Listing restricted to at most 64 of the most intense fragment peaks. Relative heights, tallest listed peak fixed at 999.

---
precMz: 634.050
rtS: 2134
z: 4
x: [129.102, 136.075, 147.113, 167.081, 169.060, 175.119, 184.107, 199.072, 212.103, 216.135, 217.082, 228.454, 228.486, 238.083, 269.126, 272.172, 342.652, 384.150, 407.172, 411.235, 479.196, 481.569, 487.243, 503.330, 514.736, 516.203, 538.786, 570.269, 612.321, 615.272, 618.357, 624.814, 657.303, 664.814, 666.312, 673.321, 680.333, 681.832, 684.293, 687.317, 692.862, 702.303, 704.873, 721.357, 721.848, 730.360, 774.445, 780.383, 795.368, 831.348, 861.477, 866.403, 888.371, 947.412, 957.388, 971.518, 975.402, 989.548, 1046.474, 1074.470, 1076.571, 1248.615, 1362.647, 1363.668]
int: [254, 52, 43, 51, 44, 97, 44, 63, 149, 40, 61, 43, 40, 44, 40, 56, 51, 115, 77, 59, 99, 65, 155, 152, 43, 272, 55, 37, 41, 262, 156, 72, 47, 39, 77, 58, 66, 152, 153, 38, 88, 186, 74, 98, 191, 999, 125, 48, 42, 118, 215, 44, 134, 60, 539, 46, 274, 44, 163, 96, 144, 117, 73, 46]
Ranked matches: {"RDEDVSEGSVPNGDSQSGVDSLRK": 0.99}
Formula: C100H165N33O44
Calculated mass: 2532.1688 Da
Intensity explained: 81%
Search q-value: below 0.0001
Protein: Isoform 3 of Paired box protein Pax-2 (PAX2, Q02962-3)
Species: Homo sapiens
Neutral mass: 2532.171 Da
Identified fragments:
* 129.102 = y1-H2O
* 147.113 = y1
* 184.107 = int PN-CO
* 199.072 = int SE-H2O
* 212.103 = int PN
* 217.082 = int SE
* 269.126 = int PNG
* 342.652 = b6-H2O^2
* 384.150 = b3-NH3
* 407.172 = b7-H2O^2
* 479.196 = b9-H2O^2
* 487.243 = y14^3
* 503.330 = y4
* 516.203 = b4
* 538.786 = y10^2
* 615.272 = b5
* 618.357 = y5
* 624.814 = y12^2
* 681.832 = y13^2
* 684.293 = b6-H2O
* 702.303 = b6
* 721.357 = y14-H2O^2
* 721.848 = y14-NH3^2
* 730.360 = y14^2
* 774.445 = y7
* 831.348 = b7
* 861.477 = y8
* 888.371 = b8
* 947.412 = a9
* 957.388 = b9-H2O
* 971.518 = y9-H2O
* 975.402 = b9
* 989.548 = y9
* 1046.474 = a10
* 1074.470 = b10
* 1076.571 = y10
* 1248.615 = y12
* 1362.647 = y13

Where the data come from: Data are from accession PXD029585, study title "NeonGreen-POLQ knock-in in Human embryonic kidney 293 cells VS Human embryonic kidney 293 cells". The specimen is from Homo sapiens. Nuclear extracts (5 mg) immunoprecipitated with mNeonGreen-Trap magnetic agarose beads, on-bead trypsin/LysC digestion, C18 StageTip desalting; label-free nanoLC-MS/MS on Orbitrap Exploris 480. Conditions of this sample: strain: HEK-293T; material: nuclear extract; extract: mNeonGreen-Trap immunoprecipitation. Digestion protease: trypsin. Instrument used: Orbitrap Exploris 480. Fragmentation used: HCD.